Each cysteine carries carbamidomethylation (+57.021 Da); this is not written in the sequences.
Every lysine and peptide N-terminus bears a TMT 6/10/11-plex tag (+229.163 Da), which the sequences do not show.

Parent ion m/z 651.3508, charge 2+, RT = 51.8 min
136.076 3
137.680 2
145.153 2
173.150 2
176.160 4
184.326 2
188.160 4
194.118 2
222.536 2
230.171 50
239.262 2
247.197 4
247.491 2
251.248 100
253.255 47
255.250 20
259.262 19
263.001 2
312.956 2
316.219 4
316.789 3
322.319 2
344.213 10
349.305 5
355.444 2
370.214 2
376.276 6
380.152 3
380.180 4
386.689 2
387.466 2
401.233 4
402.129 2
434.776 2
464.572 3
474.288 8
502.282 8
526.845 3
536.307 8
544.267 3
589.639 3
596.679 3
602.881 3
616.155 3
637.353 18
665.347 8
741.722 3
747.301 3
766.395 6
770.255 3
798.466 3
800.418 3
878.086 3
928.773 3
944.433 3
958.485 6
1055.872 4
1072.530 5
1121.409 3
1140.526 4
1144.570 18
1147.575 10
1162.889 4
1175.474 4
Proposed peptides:
  NGTYTCK: 99%
Chemical formula: C50[13C]8H94N12[15N]2O17S; Share of listed intensity explained: 29%; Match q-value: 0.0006; Protein match: Calponin-homology (CH) domain-containing protein (MGAL_10B092334B, A0A8B6CEG0); Measured neutral mass: 1300.687 Da
Fragment annotation:
376.276: y1
536.307: y2
637.353: y3
800.418: y4
958.485: y6
344.213: b1
401.233: b2
502.282: b3
665.347: b4
766.395: b5
316.219: a1
474.288: a3
136.076: imm Y
230.171: cleaved tag

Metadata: Taxonomy: Mytilus galloprovincialis. Recorded for this sample: run type: fraction series; material: hemocytes; tmt mix: 5 control and 5 Vibrio splendidus infected pools; fraction: high pH fraction 5. Protease for the digest: trypsin. These spectra were measured on LTQ Orbitrap Elite.